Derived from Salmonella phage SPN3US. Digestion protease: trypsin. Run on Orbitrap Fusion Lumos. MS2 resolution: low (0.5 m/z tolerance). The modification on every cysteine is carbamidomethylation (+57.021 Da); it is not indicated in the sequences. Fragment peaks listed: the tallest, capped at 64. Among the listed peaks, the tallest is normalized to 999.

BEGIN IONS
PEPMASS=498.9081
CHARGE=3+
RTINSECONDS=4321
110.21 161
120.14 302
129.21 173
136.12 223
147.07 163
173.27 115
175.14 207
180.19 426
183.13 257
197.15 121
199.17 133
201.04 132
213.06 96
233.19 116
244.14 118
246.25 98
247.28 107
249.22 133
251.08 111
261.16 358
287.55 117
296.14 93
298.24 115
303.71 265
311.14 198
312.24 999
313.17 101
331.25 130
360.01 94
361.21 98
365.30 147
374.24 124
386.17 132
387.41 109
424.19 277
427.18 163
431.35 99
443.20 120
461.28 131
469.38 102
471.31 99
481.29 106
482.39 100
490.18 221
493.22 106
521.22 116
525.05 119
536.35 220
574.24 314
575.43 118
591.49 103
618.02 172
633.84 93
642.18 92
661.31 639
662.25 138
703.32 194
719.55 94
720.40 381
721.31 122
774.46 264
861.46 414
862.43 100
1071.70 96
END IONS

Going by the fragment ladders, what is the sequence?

A precursor at m/z 498.9081 with charge 3+ means a neutral mass of 1493.702 Da.

y ladder, starting at 19.018 for water plus a proton, read from the C-terminus:
y1 175.14: +156.12 = R
y2 312.24: +137.10 = H
y3 427.18: +114.94 = D
y4 574.24: +147.06 = F
y5 661.31: +87.07 = S
y6 774.46: +113.15 = L/I
y7 861.46: +87.00 = S
y9 1071.70: +210.24 = possibly L/I + P (order not shown)
Whole peptide (MH+) minus the last y ion: 423.01 = an unread stretch

The b series goes from the N-terminus, and its starting value is a proton (1.007):
b2 261.16: +260.15 = possibly E + M, or F + L/I, or L/I + M(+15.99), or P + Y (order not shown)
b3 424.19: +163.03 = a mass that would fit Y
b4 521.22: +97.03 = P

Joining the ladders at b 521.22 and y 861.46: 113.04 = L/I

Combined: [260.15][163.03]PLSLSFDHR. These steps give only the mass of each gap. L is written for L/I.

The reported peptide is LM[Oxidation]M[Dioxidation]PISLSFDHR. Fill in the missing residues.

260.15 = LM[Oxidation] (calculated 260.119)
163.03 = M[Dioxidation] (calculated 163.030)
The whole peptide comes to 1493.701 Da, against 1493.702 measured.

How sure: 90%
Peak assignments:
H immonium	110.21
F immonium	120.14
y1	175.14
a2	233.19
b2	261.16
y2	312.24
y5^2	331.25
b6^2	361.21
b3	424.19
y3	427.18
y7^2	431.35
b8^2 or y11^3	461.28
b4	521.22
y9^2	536.35
y4	574.24
y4 iso1	575.43
y10^2	618.02
y5	661.31
y5 iso1	662.25
b6-H2O	703.32
y6	774.46
y7	861.46
y7 iso1	862.43
y9	1071.70